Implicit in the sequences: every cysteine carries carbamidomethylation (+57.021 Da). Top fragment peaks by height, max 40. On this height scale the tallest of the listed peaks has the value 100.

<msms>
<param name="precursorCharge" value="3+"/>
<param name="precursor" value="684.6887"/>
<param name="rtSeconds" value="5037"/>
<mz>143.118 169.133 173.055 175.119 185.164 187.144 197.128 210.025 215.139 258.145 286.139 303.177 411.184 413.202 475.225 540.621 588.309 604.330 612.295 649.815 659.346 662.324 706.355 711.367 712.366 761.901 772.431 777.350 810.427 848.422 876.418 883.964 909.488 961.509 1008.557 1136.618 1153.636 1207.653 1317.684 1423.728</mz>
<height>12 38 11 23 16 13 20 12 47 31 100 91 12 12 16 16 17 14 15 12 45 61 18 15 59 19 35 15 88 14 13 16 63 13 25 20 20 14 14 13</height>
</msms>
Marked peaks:
286.139 → b_3
303.177 → y_2
810.427 → y_15^2
909.488 → y_8
712.366 → y_13^2
659.346 → y_6
169.133 → internal PV-28
772.431 → y_7
258.145 → a_3
1008.557 → y_9
175.119 → y_1
197.128 → internal PV
1136.618 → y_10
761.901 → y_14^2
588.309 → y_5
883.964 → y_16^2
475.225 → y_4
612.295 → internal PVSEAQ
604.330 → y_11^2
1207.653 → y_11
1423.728 → y_13
413.202 → internal PVSE
173.055 → b_2
Peptide: DGLFPVSEAQVHLALGDQR, probability 99%
PTMs: none
Formula: C90H142N26O29
Precursor error: +0.3 ppm
Intensity explained: 71%
Bonds covered: 15 of 18
Protein: Intercellular adhesion molecule 1 (ICAM1, P05362)
Position in protein: 240-258
Organism: Homo sapiens
Stretches of unproven order: D1-G2, S7-E8, G16-D17

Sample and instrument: Derived from Homo sapiens. Recorded for this sample: material: lung tissue; clinical group: adjacent non-malignant lung tissue; method: nanoLC-MS/MS, Q Exactive Plus, data-dependent, label-free. Peptides were fragmented with HCD.